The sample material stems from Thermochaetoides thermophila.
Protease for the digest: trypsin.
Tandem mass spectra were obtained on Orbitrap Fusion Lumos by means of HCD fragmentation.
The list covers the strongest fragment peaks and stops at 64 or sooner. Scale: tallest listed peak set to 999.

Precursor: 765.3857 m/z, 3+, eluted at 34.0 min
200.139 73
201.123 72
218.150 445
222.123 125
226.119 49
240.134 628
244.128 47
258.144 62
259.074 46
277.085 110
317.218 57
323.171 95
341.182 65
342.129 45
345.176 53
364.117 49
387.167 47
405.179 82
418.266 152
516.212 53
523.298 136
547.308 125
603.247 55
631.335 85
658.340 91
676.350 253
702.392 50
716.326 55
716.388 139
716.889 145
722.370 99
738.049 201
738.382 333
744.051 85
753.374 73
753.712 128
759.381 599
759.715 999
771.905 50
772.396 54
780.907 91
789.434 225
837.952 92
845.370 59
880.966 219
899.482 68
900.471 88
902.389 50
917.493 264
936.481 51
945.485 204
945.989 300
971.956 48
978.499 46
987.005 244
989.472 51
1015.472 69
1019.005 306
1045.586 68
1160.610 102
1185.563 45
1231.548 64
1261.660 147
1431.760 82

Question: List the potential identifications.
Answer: EKM[+15.9949]ESLEGLTDKQIEETVAK (99%)

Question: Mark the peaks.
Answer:
ion	m/z
y2-H2O	200.14
y2-NH3	201.12
y2	218.15
b2-H2O	240.13
DK internal	244.13
b2	258.14
M[+15.9949]E-H2O internal	259.07
M[+15.9949]E internal	277.09
y3	317.22
b3-CH4SO	341.18
TDK internal	345.18
M[+15.9949]ES internal	364.12
b3-H2O	387.17
b3	405.18
y4	418.27
b4-H2O	516.21
y9++	523.30
y5	547.31
b5-H2O	603.25
y11++	631.34
y6-H2O	658.34
y6	676.35
b6-H2O	716.33
y13++	716.39
y13++ isotope	716.89
y19+++	722.37
precursor-CH4SO+++	744.05
precursor-H2O+++	759.38
precursor-NH3+++	759.72
y14-H2O++	771.91
y14++	780.91
y7	789.43
b7-H2O	845.37
y16++	880.97
y8-H2O	899.48
y8-NH3	900.47
b8-H2O	902.39
y8	917.49
y17-H2O++	936.48
y17++	945.49
y17++ isotope	945.99
y18-CH4SO++	987.01
b17++	989.47
b9-H2O	1015.47
y18++	1019.01
y9	1045.59
y10	1160.61
b11-CH4SO	1185.56
b11-H2O	1231.55
y11	1261.66
y13	1431.76